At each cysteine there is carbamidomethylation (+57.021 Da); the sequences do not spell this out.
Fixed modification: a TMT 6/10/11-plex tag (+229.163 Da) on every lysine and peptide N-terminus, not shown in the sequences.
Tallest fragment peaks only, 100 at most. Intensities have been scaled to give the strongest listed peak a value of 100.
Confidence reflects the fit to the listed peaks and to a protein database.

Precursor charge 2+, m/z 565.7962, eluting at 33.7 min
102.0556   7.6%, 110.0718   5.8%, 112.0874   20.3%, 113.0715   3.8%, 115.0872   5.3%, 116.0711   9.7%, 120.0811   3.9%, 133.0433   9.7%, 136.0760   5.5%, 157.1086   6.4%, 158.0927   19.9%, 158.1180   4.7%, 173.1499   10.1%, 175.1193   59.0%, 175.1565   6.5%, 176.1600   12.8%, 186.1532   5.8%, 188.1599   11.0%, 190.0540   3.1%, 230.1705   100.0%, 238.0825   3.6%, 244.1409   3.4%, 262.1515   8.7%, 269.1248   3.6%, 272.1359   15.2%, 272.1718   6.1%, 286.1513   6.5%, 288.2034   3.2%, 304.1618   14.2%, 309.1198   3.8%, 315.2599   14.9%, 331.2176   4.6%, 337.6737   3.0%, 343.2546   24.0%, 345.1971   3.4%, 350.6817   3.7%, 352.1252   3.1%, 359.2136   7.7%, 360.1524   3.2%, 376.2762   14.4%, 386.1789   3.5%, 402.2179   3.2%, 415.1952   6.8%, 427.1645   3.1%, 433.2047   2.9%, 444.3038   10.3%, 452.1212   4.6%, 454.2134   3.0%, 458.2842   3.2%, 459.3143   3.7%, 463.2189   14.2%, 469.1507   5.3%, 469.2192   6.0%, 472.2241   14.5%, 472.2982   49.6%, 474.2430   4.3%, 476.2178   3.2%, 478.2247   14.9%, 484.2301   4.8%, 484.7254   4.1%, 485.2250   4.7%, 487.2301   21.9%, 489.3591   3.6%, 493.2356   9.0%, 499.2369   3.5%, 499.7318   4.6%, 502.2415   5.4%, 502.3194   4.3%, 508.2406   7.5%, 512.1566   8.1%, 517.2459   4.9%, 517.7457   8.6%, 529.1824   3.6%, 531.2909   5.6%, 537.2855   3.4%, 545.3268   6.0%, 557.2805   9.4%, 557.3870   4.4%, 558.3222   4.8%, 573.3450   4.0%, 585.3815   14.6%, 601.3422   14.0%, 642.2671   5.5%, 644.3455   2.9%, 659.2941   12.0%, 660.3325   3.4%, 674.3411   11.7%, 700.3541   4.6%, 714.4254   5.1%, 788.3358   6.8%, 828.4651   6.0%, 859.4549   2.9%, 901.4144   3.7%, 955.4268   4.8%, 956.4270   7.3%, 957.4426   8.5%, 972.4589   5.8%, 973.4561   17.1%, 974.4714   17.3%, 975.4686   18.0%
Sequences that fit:
1. LELCD(-18.01)NR (prob. 85%)
2. something else (prob. 15%)
Elemental formula: C44[13C]4H80N13[15N]O15S | Precursor mass error: +2.3 ppm | Explained intensity: 43% | Bond coverage: 5 of 6 | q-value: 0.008 | From protein: Cytochrome b-c1 complex subunit 6, mitochondrial (Uqcrh, P99028) | Residues: 48-54 | Species: Mus musculus | Neutral mass: 1129.578 Da | Order not fixed by the main ion series: D5-N6
Matched peaks: 230.1705 = whole tag, 175.1193 = y1, 472.2982 = b2, 343.2546 = b1, 112.0874 = imm. R-NH3, 158.0927 = y1-NH3, 272.1359 = y2-NH3, 315.2599 = a1, 585.3815 = b3, 659.2941 = y5, 444.3038 = a2, 133.0433 = imm. C(cam), 557.2805 = p-NH3(2+), 102.0556 = imm. E, 788.3358 = y6, 157.1086 = y1-H2O, 642.2671 = y5-NH3, 557.3870 = a3, 529.1824 = y4-NH3, 386.1789 = y3

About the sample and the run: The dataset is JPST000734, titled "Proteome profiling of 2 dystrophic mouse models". The sample comes from Mus musculus. Recorded for this sample: strain: C57BL/6 background; material: tibialis anterior muscle; health: mixed: healthy and Duchenne muscular dystrophy models; time: 16 weeks of age; multiplexed genotypes: wild type, mdx, mdx52 (3 mice each); fraction: IEF fraction 33. The proteins were cleaved with trypsin. Fragmentation by HCD; spectra measured on Q Exactive.